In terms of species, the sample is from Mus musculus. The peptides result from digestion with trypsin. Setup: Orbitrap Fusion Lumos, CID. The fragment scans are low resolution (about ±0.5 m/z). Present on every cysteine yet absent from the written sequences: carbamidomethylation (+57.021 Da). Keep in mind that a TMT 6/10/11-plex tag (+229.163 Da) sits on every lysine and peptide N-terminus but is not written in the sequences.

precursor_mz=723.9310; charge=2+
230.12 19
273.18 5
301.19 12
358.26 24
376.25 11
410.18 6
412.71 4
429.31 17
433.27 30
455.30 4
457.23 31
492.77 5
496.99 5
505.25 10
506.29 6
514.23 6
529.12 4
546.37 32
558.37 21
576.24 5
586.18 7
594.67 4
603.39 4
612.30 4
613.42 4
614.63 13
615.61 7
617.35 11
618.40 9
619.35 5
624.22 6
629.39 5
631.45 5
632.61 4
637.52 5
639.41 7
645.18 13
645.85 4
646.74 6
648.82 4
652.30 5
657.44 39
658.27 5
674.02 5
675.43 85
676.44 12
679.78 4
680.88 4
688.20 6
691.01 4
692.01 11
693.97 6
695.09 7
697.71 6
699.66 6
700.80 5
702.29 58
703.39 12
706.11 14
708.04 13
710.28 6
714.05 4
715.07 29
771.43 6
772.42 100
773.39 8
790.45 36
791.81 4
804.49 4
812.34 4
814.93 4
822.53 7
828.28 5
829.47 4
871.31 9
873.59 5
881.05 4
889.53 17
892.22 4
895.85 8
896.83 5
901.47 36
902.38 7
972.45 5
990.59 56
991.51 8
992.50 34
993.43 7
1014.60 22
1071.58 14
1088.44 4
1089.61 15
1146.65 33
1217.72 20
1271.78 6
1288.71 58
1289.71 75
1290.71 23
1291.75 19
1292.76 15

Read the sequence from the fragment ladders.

The precursor, m/z 723.9310 with charge state 2+, has neutral mass 1445.847 Da.

From the C-terminus, the y series, with water plus one proton (19.018) as its origin:
y1 376.25: +357.23 = K(+229.16)
y2 433.27: +57.02 = G
y3 546.37: +113.10 = L/I
y4 675.43: +129.06 = E
y5 790.45: +115.02 = D
y6 889.53: +99.08 = V
y7 990.59: +101.06 = T
y8 1089.61: +99.02 = V
y9 1146.65: +57.04 = G
Spacing between the final y ion and MH+: 300.20 = A with the terminal +229.16

From a start of one proton (1.007), the b ions read from the N-terminal end:
b1 301.19: +300.18 = A with the terminal +229.16
b2 358.26: +57.07 = G
b3 457.23: +98.97 = V
b4 558.37: +101.14 = T
b5 657.44: +99.07 = V
b6 772.42: +114.98 = D
b7 901.47: +129.05 = E
b8 1014.60: +113.13 = L/I
b9 1071.58: +56.98 = G
Gap from the last b ion to MH+ - H2O: 357.26 = K(+229.16)

The peptide that matches is AGVTVDELGK, with a calculated mass of 1445.850 Da. Note that the steps do not separate L from I.

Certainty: 0.99
Assigned peaks: 273.18 [a1], 301.19 [b1], 358.26 [b2], 376.25 [y1], 429.31 [a3], 433.27 [y2], 457.23 [b3], 546.37 [y3], 558.37 [b4], 629.39 [a5], 639.41 [b5-H2O], 657.44 [b5], 658.27 [b5 M+1], 675.43 [y4], 676.44 [y4 M+1], 715.07 [p-H2O++], 772.42 [b6], 790.45 [y5], 889.53 [y6], 901.47 [b7], 902.38 [b7 M+1], 990.59 [y7], 991.51 [y7 M+1], 1014.60 [b8], 1071.58 [b9], 1089.61 [y8], 1146.65 [y9]